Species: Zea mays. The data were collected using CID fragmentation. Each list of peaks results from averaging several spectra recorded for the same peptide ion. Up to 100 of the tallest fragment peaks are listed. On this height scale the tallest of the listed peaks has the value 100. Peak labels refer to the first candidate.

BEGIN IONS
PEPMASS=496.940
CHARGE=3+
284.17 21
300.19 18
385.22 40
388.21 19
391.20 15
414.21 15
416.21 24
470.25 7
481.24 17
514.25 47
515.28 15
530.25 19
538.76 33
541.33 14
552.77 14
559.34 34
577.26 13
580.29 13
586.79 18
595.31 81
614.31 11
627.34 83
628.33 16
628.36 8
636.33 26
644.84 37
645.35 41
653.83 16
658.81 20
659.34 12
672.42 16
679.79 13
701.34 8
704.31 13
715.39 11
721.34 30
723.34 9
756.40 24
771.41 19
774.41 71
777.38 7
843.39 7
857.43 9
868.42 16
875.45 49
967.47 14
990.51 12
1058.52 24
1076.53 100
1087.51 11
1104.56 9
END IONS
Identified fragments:
- 284.17: y2 +HK
- 385.22: y3 +T
- 514.25: y4 +E
- 627.34: y5 +L
- 774.41: y6 +F
- 875.45: y7 +T
- 1076.53: y9 +SN
- 538.76: y9²⁺
- 595.31: y10²⁺ +L
- 644.84: y11²⁺ +V
- 300.19: b3 +SLV
- 715.39: b7
- 1104.56: b10 +FLE
- 756.40: y6-H2O
- 857.43: y7-H2O
- 1058.52: y9-H2O
- 530.25: y9-NH3²⁺
- 586.79: y10-NH3²⁺
- 636.33: y11-NH3²⁺
- 416.21: int(LSNT)
- 481.24: int(LETH)
- 628.33: y5 iso1
Call: SLVLSNTFLETHK
Est. probability: 0.99
Cleavages seen: 9 of 12; Residues the ladder does not order: S1-L2, S5-N6, H12-K13